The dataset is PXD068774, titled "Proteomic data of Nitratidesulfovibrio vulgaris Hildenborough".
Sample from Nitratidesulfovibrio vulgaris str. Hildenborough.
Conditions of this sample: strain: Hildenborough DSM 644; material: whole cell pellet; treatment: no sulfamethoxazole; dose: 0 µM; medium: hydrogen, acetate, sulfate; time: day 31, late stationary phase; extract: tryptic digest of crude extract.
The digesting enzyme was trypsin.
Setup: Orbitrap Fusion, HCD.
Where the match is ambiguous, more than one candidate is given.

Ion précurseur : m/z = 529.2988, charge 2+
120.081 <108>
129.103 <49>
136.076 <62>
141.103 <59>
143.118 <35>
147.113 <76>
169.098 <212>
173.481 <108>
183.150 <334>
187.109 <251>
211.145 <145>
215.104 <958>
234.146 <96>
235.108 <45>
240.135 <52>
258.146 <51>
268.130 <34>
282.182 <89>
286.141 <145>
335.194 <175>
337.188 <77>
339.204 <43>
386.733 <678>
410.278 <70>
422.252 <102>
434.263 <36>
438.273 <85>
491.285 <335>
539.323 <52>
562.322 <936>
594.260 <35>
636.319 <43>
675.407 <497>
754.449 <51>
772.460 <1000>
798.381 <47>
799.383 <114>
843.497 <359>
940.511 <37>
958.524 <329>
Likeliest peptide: VDAPIAGVTSK (very high, 99%)
Precursor mass error: +1.4 ppm | Matched intensity: 90% | Protein: Efflux transporter, RND family, MFP subunit (DVU_0060, Q72G03) | Location: 177-187 | Protein's organism: Nitratidesulfovibrio vulgaris
Labelled peaks: 147.11 y1; 234.15 y2; 335.19 y3; 434.26 y4; 491.29 y5; 562.32 y6; 675.41 y7; 772.46 y8; 386.73 y8^2; 843.50 y9; 422.25 y9^2; 958.52 y10; 215.10 b2; 286.14 b3; 129.10 y1-18; 754.45 y8-18; 940.51 y10-18; 268.13 b3-18; 187.11 a2; 258.15 a3; 141.10 internal-AP-28; 169.10 internal-AP; 183.15 internal-PI-28; 211.15 internal-PI; 282.18 internal-API; 339.20 internal-PIAG; 438.27 internal-PIAGV; 539.32 internal-PIAGVT